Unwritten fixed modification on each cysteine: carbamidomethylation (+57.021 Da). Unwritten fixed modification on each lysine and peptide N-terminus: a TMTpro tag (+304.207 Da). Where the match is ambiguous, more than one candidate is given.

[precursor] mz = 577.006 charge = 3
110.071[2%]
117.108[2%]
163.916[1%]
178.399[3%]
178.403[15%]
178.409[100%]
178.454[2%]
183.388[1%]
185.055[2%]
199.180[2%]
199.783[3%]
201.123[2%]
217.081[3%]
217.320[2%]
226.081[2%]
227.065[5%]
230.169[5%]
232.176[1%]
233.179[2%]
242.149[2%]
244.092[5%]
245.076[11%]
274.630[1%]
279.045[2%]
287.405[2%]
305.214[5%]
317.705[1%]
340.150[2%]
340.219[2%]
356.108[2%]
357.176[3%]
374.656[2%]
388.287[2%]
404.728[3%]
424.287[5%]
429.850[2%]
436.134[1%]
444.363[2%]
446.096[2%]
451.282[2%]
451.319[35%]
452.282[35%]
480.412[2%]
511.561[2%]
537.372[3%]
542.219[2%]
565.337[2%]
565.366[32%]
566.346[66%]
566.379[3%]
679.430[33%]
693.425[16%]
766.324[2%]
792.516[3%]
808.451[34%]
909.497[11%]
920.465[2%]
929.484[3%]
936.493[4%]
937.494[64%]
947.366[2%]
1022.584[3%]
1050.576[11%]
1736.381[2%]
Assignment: FLQDEIIDK
Probability correct: 0.99
Other candidates: none found
PTMs: only the fixed ones; Molecular formula: C67[13C]14H131N13[15N]4O23; Theoretical neutral mass: 1727.9955 Da; Explained intensity: 66%; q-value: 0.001; Source protein: Sorting nexin-3 (SNX3, O60493); Organism: Homo sapiens; Neutral mass: 1727.996 Da; Order taken from the database: none
Peak annotations: 217.08 int DE-CO; 227.07 int DE-H2O; 242.15 int LQ; 244.09 int QD; 245.08 int DE; 305.21 cleaved tag; 340.22 y3++; 357.18 int LQD; 424.29 a1; 451.32 y1; 452.28 b1; 537.37 a2; 565.37 b2; 566.35 y2; 679.43 y3; 693.43 b3; 792.52 y4; 808.45 b4; 909.50 a5; 920.47 b5-NH3; 937.49 b5; 1022.58 a6; 1050.58 b6

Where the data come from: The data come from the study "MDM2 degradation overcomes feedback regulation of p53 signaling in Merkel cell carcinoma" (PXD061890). Sample source (organism): Homo sapiens. The peptides come from proteins digested with trypsin. Measured on Orbitrap Fusion Lumos (HCD).